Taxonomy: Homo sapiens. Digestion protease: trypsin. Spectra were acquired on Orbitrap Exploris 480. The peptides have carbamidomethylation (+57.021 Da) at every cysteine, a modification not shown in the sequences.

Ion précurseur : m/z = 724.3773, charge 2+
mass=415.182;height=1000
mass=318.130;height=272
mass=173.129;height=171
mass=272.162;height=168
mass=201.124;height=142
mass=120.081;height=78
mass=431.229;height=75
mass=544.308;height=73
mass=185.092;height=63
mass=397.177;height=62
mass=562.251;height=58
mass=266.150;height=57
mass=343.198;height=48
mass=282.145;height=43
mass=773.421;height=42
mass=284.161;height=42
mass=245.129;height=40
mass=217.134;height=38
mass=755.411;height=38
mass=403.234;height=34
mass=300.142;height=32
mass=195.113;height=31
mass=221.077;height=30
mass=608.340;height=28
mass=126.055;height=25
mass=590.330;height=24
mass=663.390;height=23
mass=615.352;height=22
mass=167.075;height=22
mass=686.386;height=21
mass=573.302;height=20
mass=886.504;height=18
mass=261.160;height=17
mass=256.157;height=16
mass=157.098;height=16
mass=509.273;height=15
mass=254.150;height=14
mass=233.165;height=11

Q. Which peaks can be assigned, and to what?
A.
immonium F	120.081
internal PS-CO	157.098
a2	173.129
internal PS	185.092
internal PP	195.113
b2	201.124
internal FP-CO	217.134
y2	221.077
internal FI-CO	233.165
internal FP	245.129
b3-H2O	254.150
internal FI	261.160
internal PSV-H2O	266.150
b3	272.162
internal PPS	282.145
internal PSV	284.161
y3	318.130
b4	343.198
y4	415.182
internal PSVF	431.229
b6-H2O	509.273
y5	562.251
b7-H2O	608.340
b8-H2O	755.411
b8	773.421
b9	886.504

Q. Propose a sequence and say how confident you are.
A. TVAAPSVFIFPPSD
Match probability: 0.99
Not ruled out: -

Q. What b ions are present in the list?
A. b2, b3, b4, b8 and b9.